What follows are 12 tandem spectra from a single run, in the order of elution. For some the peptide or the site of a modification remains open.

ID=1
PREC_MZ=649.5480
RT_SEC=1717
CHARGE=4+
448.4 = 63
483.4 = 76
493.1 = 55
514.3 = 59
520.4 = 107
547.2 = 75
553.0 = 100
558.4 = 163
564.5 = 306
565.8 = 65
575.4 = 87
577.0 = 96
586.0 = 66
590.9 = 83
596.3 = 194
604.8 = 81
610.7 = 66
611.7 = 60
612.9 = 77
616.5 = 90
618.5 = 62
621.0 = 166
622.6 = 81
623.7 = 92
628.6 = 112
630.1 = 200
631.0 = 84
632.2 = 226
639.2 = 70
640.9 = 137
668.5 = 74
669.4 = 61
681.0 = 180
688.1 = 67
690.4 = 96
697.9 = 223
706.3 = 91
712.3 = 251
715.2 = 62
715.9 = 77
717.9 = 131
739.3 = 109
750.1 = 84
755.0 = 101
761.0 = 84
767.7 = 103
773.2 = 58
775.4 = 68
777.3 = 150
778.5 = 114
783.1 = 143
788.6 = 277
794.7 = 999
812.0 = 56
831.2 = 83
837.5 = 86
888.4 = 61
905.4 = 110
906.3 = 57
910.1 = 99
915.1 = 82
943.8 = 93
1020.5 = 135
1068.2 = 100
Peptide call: unknown

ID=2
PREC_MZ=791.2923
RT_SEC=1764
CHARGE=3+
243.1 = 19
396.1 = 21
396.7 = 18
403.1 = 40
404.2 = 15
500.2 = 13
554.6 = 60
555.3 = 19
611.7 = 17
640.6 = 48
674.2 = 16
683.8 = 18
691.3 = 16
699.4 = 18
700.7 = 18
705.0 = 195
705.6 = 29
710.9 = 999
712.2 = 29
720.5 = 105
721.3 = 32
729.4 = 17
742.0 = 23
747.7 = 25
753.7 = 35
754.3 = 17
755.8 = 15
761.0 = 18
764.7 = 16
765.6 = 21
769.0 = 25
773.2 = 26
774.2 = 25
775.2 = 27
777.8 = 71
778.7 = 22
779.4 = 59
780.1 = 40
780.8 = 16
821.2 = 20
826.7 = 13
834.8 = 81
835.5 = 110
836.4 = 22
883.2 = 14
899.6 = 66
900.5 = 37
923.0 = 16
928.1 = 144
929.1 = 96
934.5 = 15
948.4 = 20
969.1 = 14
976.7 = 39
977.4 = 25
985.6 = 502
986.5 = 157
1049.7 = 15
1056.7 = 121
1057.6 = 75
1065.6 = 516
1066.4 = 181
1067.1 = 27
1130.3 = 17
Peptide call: LEC[Carbamidomethyl]N[Deamidated]GENDC[Carbamidomethyl]GDNSDERNC[Carbamidomethyl]GR
Certainty: 75%
Could also be: LEC[Carbamidomethyl]NGEN[Deamidated]DC[Carbamidomethyl]GDNSDERNC[Carbamidomethyl]GR, 10%
Positional isomers that this scan does not fully resolve.
Peak labels for the first candidate:
- 396.1: y6^2+
- 403.1: b3
- 404.2: b3 isotope
- 705.0: y18-H2O^3+ or y18-NH3^3+
- 710.9: y18^3+
- 720.5: y12^2+
- 777.8: y13^2+
- 834.8: y14^2+
- 899.6: y15^2+
- 928.1: y16^2+
- 985.6: y17^2+
- 1056.7: y18-H2O^2+ or y18-NH3^2+
- 1065.6: y18^2+

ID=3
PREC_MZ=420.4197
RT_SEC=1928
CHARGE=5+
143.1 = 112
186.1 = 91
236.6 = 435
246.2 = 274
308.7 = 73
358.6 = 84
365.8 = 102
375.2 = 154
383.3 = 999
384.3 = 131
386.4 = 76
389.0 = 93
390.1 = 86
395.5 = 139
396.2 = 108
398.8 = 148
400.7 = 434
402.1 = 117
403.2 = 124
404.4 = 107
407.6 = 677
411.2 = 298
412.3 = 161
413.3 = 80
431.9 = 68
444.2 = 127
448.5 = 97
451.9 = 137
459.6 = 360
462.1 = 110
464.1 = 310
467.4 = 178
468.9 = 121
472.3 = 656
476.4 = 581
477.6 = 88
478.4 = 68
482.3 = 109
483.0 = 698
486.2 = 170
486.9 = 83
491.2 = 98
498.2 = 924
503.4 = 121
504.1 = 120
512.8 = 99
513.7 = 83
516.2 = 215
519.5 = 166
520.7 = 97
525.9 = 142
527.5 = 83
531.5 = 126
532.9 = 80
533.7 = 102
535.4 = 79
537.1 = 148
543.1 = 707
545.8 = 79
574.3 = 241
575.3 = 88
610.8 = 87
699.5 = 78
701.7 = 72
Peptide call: GLHH[Carbamidomethyl]SAGPHPPGKGPAAPEAR
Certainty: 25%
Could also be: GLH[Carbamidomethyl]HSAGPHPPGKGPAAPEAR, 25%; [Carbamidomethyl]-GLHHSAGPHPPGKGPAAPEAR, 15%; GLHHSAGPH[Carbamidomethyl]PPGKGPAAPEAR, 10%
Positional isomers that this scan does not fully resolve.
Peak labels for the first candidate:
- 143.1: a2
- 236.6: y4^2+
- 246.2: y2
- 375.2: y3
- 383.3: y12^3+
- 407.6: b8^2+
- 472.3: y4
- 476.4: b9^2+
- 525.9: y11^2+
- 543.1: y5 or b17^3+
- 574.3: y12^2+
- 699.5: b7-H2O

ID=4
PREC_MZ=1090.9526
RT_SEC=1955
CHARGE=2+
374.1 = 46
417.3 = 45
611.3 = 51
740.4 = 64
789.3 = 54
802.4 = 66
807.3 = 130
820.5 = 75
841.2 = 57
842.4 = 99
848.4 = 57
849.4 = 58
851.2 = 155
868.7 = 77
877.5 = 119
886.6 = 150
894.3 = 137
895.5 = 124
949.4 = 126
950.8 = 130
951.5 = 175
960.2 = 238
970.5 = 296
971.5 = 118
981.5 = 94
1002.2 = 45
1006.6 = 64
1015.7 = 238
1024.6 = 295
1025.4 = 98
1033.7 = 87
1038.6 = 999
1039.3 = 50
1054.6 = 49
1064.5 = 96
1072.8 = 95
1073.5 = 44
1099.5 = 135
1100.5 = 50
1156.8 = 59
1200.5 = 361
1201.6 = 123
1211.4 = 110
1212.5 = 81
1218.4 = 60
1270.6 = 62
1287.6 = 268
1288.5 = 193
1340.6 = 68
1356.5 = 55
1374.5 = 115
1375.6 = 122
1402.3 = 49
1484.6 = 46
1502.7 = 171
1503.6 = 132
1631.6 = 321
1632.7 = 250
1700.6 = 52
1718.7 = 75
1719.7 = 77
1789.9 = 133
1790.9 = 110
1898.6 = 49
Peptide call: [Carbamidomethyl]-KPAQEETEETSSQESAEED
Certainty: 30%
Could also be: K[Carbamidomethyl]PAQEETEETSSQESAEED, 25%; KPAQE[Carbamidomethyl]ETEETSSQESAEED, 10%
Positional isomers that this scan does not fully resolve.
Peak labels for the first candidate:
- 374.1: y3-H2O
- 611.3: b5
- 740.4: b6
- 789.3: y7-H2O
- 807.3: y7
- 894.3: y8
- 960.2: b17^2+
- 970.5: b8
- 971.5: b8 isotope
- 981.5: y9
- 1024.6: b18^2+
- 1064.5: y10-H2O
- 1099.5: b9
- 1100.5: b9 isotope
- 1200.5: b10
- 1201.6: b10 isotope
- 1211.4: y11
- 1212.5: y11 isotope
- 1270.6: b11-NH3
- 1287.6: b11
- 1288.5: b11 isotope
- 1340.6: y12
- 1356.5: b12-H2O
- 1374.5: b12
- 1375.6: b12 isotope
- 1484.6: b13-H2O
- 1502.7: b13
- 1503.6: b13 isotope
- 1631.6: b14
- 1632.7: b14 isotope
- 1718.7: b15
- 1719.7: b15 isotope
- 1789.9: b16
- 1790.9: b16 isotope

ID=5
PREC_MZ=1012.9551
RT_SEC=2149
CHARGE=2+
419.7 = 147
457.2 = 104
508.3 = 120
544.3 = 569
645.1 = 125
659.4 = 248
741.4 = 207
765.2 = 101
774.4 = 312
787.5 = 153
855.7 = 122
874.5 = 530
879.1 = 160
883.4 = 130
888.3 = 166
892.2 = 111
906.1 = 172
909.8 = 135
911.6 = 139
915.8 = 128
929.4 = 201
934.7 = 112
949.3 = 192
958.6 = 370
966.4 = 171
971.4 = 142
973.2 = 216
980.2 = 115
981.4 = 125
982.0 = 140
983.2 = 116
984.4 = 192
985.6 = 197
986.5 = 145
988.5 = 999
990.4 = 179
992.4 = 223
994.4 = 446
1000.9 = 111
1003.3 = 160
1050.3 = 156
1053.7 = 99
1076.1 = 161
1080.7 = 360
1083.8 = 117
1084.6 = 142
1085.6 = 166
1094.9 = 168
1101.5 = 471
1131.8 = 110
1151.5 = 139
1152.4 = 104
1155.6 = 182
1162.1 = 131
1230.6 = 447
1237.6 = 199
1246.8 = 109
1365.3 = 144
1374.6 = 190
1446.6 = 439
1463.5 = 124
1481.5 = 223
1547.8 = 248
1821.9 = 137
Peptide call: no peptide assigned

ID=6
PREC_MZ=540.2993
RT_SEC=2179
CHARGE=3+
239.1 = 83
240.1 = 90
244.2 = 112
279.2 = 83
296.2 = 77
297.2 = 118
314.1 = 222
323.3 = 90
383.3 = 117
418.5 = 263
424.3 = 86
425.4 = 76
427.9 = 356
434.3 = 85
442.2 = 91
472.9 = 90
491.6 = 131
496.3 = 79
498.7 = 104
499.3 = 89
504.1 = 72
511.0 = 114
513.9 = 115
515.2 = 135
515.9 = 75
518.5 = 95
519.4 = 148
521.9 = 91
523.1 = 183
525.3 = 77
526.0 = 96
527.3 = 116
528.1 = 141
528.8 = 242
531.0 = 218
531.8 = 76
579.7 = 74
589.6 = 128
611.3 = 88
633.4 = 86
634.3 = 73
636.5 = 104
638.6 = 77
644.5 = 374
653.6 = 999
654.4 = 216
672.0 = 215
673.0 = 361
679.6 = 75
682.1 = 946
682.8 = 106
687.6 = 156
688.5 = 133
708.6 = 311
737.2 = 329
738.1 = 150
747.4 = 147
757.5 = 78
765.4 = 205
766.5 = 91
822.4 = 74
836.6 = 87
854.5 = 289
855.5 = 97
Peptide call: KQPPK[Carbamidomethyl]EPSEVPTPK
Certainty: 25%
Could also be: [Carbamidomethyl]-KQPPKEPSEVPTPK, 20%; K[Carbamidomethyl]QPPKEPSEVPTPK, 15%; KQPPKE[Carbamidomethyl]PSEVPTPK, 5%
Positional isomers that this scan does not fully resolve.
Peak labels for the first candidate:
- 239.1: b2-H2O
- 240.1: b2-NH3
- 244.2: y2
- 383.3: b6^2+
- 424.3: y4-H2O
- 427.9: y8^2+
- 442.2: y4
- 589.6: b10^2+
- 633.4: y11^2+
- 636.5: b5
- 673.0: y12-H2O^2+
- 679.6: b12-H2O^2+
- 682.1: y12^2+
- 737.2: b13^2+
- 747.4: b6-H2O
- 757.5: y7
- 765.4: b6
- 766.5: b6 isotope
- 854.5: y8
- 855.5: y8 isotope

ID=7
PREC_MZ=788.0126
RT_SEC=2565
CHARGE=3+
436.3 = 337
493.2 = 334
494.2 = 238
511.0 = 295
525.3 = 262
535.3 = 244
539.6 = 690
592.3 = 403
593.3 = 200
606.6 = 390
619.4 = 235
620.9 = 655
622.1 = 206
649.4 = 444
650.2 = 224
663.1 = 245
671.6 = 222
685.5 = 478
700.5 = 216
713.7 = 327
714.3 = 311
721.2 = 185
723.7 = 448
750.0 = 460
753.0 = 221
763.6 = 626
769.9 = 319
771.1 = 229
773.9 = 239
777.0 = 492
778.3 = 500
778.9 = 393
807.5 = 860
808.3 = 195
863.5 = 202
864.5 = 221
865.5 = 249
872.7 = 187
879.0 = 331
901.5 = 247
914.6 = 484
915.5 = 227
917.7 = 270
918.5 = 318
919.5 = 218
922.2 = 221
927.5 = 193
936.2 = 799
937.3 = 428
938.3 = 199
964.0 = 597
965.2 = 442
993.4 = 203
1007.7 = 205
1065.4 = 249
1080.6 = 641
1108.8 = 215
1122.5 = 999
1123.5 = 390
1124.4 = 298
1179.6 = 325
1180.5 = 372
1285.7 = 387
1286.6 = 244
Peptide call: [Carbamidomethyl]-KYRNPSNC[Carbamidomethyl]YGEESNAVC[Carbamidomethyl]EK
Certainty: 45%
Could also be: K[Carbamidomethyl]YRNPSNC[Carbamidomethyl]YGEESNAVC[Carbamidomethyl]EK, 15%
Positional isomers that this scan does not fully resolve.
Peak labels for the first candidate:
- 436.3: y3
- 535.3: y4
- 539.6: b8^2+
- 606.6: y5
- 619.4: b4
- 620.9: b9^2+
- 649.4: b10^2+
- 723.7: y12^2+
- 778.3: b12^2+
- 807.5: y7
- 808.3: y7 isotope
- 863.5: y15-H2O^2+
- 872.7: y15^2+
- 879.0: b14^2+
- 914.6: b15^2+
- 917.7: b7
- 964.0: b16^2+
- 1007.7: y17^2+
- 1065.4: y9
- 1108.8: b18^2+
- 1122.5: y10
- 1123.5: y10 isotope
- 1285.7: y11
- 1286.6: y11 isotope

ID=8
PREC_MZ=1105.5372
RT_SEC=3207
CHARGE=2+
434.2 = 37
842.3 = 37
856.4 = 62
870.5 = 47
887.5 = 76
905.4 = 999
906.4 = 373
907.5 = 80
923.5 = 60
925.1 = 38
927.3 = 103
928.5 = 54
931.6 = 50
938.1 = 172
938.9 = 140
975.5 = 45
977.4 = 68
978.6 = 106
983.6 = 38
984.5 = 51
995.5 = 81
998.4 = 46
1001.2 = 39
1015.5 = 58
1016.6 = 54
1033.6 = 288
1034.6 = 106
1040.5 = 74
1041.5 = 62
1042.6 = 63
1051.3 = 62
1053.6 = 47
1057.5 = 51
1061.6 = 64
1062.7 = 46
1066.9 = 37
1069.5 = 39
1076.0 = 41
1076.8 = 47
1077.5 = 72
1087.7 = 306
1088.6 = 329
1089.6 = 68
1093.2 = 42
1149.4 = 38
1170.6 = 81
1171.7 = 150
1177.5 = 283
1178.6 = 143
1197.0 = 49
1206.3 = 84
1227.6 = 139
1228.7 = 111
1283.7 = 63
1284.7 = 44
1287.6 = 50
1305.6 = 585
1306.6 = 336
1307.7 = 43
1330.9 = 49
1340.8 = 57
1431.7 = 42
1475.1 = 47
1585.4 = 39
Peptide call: YGDYNK[Carbamidomethyl]EIHKPGYLANDR
Certainty: 20%
Could also be: YGDYNKE[Carbamidomethyl]IHKPGYLANDR, 10%; YGDYNKEIH[Carbamidomethyl]KPGYLANDR, 10%
Positional isomers that this scan does not fully resolve.
Peak labels for the first candidate:
- 887.5: y8-H2O
- 905.4: y8
- 906.4: y8 isotope
- 927.3: b7
- 928.5: b7 isotope
- 938.1: y15^2+
- 995.5: y16^2+
- 1015.5: y9-H2O
- 1033.6: y9
- 1034.6: y9 isotope
- 1040.5: b8
- 1041.5: b8 isotope
- 1170.6: y10
- 1177.5: b9
- 1178.6: b9 isotope
- 1283.7: y11
- 1284.7: y11 isotope
- 1287.6: b10-H2O
- 1305.6: b10
- 1306.6: b10 isotope
- 1431.7: a12

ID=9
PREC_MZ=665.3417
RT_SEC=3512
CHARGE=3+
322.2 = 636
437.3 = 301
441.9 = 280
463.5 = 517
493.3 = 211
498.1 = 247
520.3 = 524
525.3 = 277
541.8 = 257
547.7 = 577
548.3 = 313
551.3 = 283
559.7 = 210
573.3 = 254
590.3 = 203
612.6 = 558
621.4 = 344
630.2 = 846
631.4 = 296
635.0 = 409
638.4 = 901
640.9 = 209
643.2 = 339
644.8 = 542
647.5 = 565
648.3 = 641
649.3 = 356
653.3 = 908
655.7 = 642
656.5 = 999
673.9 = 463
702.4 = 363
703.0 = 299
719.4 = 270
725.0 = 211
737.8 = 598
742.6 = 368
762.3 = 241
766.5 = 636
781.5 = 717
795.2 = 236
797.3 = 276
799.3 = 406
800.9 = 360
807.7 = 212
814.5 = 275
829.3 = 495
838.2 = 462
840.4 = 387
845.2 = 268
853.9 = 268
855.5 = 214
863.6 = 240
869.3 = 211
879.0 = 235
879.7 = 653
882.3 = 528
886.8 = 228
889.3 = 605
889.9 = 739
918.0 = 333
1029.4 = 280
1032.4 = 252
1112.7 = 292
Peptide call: [Carbamidomethyl]-VRPISSSAASVYAGAGGSGSR
Certainty: 60%
Peak labels:
- 441.9: y10^2+
- 463.5: y5
- 520.3: y6
- 573.3: y7-H2O
- 638.4: b12^2+
- 648.3: y8
- 649.3: y8 isotope
- 673.9: b13^2+
- 702.4: b14^2+
- 719.4: y9
- 737.8: b15^2+
- 766.5: b16^2+ or b7-H2O
- 795.2: b17^2+
- 855.5: b8
- 882.3: y10
- 1112.7: b11

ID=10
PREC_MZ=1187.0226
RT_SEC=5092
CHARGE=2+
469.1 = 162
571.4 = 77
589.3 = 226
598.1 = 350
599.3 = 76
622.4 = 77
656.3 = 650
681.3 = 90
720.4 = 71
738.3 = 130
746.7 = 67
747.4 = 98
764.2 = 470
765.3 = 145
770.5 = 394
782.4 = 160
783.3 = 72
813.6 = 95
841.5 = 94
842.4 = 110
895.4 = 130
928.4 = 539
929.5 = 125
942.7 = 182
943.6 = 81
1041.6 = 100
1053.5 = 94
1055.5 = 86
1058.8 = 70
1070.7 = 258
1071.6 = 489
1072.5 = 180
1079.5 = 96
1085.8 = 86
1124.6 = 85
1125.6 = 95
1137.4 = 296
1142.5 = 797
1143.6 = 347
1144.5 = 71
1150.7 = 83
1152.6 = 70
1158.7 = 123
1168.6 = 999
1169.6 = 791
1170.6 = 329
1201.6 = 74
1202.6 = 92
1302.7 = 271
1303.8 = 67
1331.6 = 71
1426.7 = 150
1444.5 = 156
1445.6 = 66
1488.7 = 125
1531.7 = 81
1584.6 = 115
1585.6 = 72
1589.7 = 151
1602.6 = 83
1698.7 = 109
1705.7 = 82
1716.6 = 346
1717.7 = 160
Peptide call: VYC[Carbamidomethyl]NMDTGETC[Carbamidomethyl]ISANPSSIPR picked at isotope +1
Certainty: 98%
Mods: carbamidomethylation on C3 and carbamidomethylation on C11; Stretches of unproven order: V1-Y2, C3-D6, G8-E9, P16-R21
Peak labels:
- 656.3: y6
- 770.5: y7
- 841.5: y8
- 928.4: y9
- 929.5: y9 isotope
- 1041.6: y10
- 1053.5: b9-NH3
- 1055.5: y19^2+
- 1201.6: y11
- 1302.7: y12
- 1303.8: y12 isotope
- 1331.6: b11
- 1444.5: b12
- 1445.6: b12 isotope
- 1488.7: y14
- 1531.7: b13
- 1584.6: b14-H2O
- 1589.7: y15
- 1602.6: b14
- 1698.7: b15-H2O
- 1716.6: b15
- 1717.7: b15 isotope

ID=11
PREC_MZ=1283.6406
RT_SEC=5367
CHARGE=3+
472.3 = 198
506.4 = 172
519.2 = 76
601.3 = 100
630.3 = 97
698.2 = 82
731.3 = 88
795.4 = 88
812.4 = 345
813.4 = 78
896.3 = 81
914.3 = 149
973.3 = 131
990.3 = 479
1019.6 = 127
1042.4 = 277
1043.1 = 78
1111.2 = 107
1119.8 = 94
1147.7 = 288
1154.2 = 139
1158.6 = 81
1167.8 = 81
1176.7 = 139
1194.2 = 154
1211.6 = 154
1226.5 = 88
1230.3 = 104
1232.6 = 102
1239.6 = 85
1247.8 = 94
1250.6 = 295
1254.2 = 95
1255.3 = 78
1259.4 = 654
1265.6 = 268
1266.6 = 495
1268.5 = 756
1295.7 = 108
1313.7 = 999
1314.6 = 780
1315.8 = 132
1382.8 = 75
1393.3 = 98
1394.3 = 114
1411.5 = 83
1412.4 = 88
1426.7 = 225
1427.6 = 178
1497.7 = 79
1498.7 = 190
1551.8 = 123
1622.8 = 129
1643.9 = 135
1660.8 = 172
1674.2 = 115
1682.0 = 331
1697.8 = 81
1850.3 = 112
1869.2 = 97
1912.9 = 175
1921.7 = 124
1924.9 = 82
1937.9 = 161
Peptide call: unknown

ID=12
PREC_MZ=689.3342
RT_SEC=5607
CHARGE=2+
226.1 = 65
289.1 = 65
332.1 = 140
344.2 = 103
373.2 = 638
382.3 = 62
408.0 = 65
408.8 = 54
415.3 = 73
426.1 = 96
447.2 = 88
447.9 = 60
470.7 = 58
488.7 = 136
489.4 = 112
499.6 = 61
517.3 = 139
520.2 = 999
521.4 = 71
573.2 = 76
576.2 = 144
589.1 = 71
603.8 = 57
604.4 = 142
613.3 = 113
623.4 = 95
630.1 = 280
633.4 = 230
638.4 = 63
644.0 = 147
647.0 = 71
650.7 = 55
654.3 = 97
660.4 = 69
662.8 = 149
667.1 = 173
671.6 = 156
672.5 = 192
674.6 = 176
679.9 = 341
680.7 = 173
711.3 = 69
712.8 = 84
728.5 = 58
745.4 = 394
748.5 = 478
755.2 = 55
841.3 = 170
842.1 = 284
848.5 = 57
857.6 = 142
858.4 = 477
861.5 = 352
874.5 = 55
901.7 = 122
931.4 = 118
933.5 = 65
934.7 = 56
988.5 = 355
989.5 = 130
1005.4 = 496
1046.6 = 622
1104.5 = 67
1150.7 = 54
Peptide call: [Carbamidomethyl]-NC[Carbamidomethyl]GQLDIFPTR
Certainty: 90%
Mods: carbamidomethylation on the N-terminus and carbamidomethylation on C2; Stretches of unproven order: P9-R11
Peak labels:
- 332.1: b2
- 373.2: y3
- 517.3: b4
- 520.2: y4
- 521.4: y4 isotope
- 603.8: y10^2+
- 613.3: b5-NH3
- 633.4: y5
- 679.9: prec-H2O^2+
- 745.4: b6
- 748.5: y6
- 841.3: b7-NH3
- 858.4: b7
- 861.5: y7
- 989.5: y8
- 1005.4: b8
- 1046.6: y9

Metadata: The material is from Canis lupus familiaris. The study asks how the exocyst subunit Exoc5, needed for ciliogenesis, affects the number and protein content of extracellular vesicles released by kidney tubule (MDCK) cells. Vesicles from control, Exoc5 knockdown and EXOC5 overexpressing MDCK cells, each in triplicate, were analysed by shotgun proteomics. Sample conditions: strain: MDCK; material: extracellular vesicles from conditioned medium; medium: MEM with 5% exosome-depleted FBS; extract: ultracentrifugation pellet, tryptic digest. Protein digestion was performed with trypsin. Data were collected on LTQ Orbitrap Elite. MS2 resolution: low (0.5 m/z tolerance).